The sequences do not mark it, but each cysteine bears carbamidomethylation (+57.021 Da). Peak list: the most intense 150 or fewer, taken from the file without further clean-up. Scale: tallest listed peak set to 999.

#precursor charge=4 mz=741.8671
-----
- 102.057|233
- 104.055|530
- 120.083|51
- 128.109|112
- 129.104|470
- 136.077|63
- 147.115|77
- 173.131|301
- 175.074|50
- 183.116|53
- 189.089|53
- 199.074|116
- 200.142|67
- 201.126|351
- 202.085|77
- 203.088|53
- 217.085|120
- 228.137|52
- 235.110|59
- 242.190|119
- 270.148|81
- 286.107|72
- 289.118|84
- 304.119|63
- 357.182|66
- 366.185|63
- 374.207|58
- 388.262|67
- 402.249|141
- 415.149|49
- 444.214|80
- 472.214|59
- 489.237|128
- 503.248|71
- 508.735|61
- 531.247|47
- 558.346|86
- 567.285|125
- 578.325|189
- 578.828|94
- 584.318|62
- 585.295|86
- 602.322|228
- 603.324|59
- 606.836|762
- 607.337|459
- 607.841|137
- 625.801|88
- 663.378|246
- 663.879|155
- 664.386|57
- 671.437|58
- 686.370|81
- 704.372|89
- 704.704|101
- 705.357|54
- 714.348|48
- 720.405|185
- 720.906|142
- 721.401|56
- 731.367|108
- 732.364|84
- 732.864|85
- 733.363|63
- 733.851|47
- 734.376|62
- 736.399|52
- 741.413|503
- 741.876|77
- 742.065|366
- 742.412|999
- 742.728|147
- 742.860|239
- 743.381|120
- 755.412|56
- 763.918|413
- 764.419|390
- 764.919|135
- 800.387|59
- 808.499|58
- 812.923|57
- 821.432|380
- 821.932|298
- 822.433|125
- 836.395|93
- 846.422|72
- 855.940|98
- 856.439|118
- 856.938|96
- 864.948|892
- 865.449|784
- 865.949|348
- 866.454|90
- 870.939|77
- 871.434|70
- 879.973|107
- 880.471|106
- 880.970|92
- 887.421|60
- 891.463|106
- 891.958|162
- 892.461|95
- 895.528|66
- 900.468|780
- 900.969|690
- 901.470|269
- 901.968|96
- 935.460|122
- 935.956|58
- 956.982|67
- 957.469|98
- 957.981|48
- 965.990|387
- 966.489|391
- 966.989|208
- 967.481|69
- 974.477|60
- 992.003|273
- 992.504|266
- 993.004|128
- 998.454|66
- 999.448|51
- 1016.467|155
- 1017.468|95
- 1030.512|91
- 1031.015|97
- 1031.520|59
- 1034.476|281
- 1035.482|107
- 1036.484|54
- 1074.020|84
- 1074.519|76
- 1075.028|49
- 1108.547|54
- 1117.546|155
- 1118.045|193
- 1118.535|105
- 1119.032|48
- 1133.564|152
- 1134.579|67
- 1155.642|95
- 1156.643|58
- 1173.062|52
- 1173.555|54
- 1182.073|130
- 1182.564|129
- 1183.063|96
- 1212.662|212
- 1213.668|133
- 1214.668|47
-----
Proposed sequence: VTSSNIESSEMASDSNIGPYSHLRPASK (prob. 99%)
Modified residues: none
Elemental formula: C123H198N36O47S
Theoretical neutral mass: 2963.3931 Da
Share of listed intensity explained: 71%
Bond coverage: 19 of 27
Source protein: Bifunctional protein GlmU (glmU, A0AAW9JRB1)
Location: 310-337
Taxon: Carnobacterium maltaromaticum
Neutral mass: 2963.439 Da
Assigned peaks: imm(E) = 102.057, imm(M) = 104.055, y1-H2O = 129.104, imm(Y) = 136.077, y1 = 147.115, a2 = 173.131, int(SS) = 175.074, b2-H2O = 183.116, int(TS) = 189.089, int(ES-H2O) = 199.074, int(NI-CO) = 200.142, b2 = 201.126, int(SN) = 202.085, int(MA) = 203.088, int(ES) = 217.085, int(NI) = 228.137, b3-H2O = 270.148, int(ESS-H2O) = 286.107, int(SSN) = 289.118, int(ESS) = 304.119, b4-H2O = 357.182, int(SNIE) = 444.214, b5-NH3 = 472.214, b5 = 489.237, y5 = 558.346, y10 2+ = 578.325, y10 2+ iso1 = 578.828, b6-NH3 = 585.295, b6 = 602.322, b6 iso1 = 603.324, y11 2+ = 606.836, y11 2+ iso1 = 607.337, y11 2+ iso2 = 607.841, y12 2+ = 663.378, y12 2+ iso1 = 663.879, y12 2+ iso2 = 664.386, y13 2+ = 720.405, y13 2+ iso1 = 720.906, y13 2+ iso2 = 721.401, b7 = 731.367, b7 iso1 = 732.364, b7 iso2 = 733.363, y14-NH3 2+ = 755.412, y14 2+ = 763.918, y14 2+ iso1 = 764.419, y14 2+ iso2 = 764.919, b8-H2O = 800.387, y15-NH3 2+ = 812.923, y15 2+ = 821.432, y15 2+ iso1 = 821.932, y15 2+ iso2 = 822.433, y16-H2O 2+ = 855.940, y16-NH3 2+ = 856.439, y16-NH3 2+ iso1 = 856.938, y16 2+ = 864.948, y16 2+ iso1 = 865.449, y16 2+ iso2 = 865.949, y16 2+ iso3 = 866.454, b25 3+ = 887.421, y17-H2O 2+ = 891.463, y17-NH3 2+ = 891.958, y17-NH3 2+ iso1 = 892.461, y8 = 895.528, y17 2+ = 900.468, y17 2+ iso1 = 900.969, y17 2+ iso2 = 901.470, y17 2+ iso3 = 901.968, y18-H2O 2+ = 956.982, y18-NH3 2+ = 957.469, y18 2+ = 965.990, y18 2+ iso1 = 966.489, y18 2+ iso2 = 966.989, b10-H2O = 1016.467, b10-H2O iso1 = 1017.468, y19 2+ = 1030.512, y19 2+ iso1 = 1031.015, y19 2+ iso2 = 1031.520, b10 = 1034.476, b10 iso1 = 1035.482, b10 iso2 = 1036.484, y20 2+ = 1074.020, y20 2+ iso1 = 1074.519, y20 2+ iso2 = 1075.028, y21-H2O 2+ = 1108.547, y21 2+ = 1117.546, y21 2+ iso1 = 1118.045, y10 = 1155.642, y10 iso1 = 1156.643, y22-H2O 2+ = 1173.062, y22-H2O 2+ iso1 = 1173.555, y22 2+ = 1182.073, y11 = 1212.662, y11 iso1 = 1213.668, y11 iso2 = 1214.668

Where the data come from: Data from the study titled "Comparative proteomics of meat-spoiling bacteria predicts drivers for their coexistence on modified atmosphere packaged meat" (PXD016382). Sample conditions: material: bacterial cells; medium: meat simulation medium; time: exponential growth phase. Protease: trypsin. Fragment spectra were generated by HCD and measured on Q Exactive HF-X.